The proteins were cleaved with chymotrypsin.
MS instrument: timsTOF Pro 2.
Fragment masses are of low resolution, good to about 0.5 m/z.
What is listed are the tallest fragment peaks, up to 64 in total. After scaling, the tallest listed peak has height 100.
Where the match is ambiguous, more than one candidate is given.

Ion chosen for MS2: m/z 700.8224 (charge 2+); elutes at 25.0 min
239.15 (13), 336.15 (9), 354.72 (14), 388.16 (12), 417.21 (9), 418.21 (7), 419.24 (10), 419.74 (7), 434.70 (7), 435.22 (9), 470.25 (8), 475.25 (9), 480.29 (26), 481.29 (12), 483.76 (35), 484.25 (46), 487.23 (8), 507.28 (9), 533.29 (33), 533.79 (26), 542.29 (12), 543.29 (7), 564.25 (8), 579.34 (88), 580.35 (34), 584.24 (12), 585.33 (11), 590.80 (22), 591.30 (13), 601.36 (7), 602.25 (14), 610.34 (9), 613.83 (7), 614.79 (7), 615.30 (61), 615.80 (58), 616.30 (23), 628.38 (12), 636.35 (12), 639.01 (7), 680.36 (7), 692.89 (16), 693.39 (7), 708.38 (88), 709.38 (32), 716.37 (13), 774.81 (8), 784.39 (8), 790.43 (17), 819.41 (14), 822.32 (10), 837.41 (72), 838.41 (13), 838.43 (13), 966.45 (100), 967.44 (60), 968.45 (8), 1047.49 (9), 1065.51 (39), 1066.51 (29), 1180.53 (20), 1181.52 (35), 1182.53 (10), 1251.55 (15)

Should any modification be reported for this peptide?
No reportable modification.

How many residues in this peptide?
Residues: 12.

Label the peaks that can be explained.
b2 239.15, y3 336.15, b6 2+ 354.72, y4-H2O 417.21, b7 2+ 419.24, y4 435.22, b4 480.29, b8 2+ 483.76, b9 2+ 533.29, y5 564.25, b5 579.34, b5 isotope 580.35, b10 2+ 590.80, a6 680.36, y6 693.39, b6 708.38, b6 isotope 709.38, b7-H2O 819.41, y7 822.32, b7 837.41, b7 isotope 838.41, b8 966.45, b8 isotope 967.44, b9-H2O 1047.49, b9 1065.51, b9 isotope 1066.51, b10 1180.53, b11 1251.55

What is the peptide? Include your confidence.
HTLQVEEEVDAM (confidence 0.99)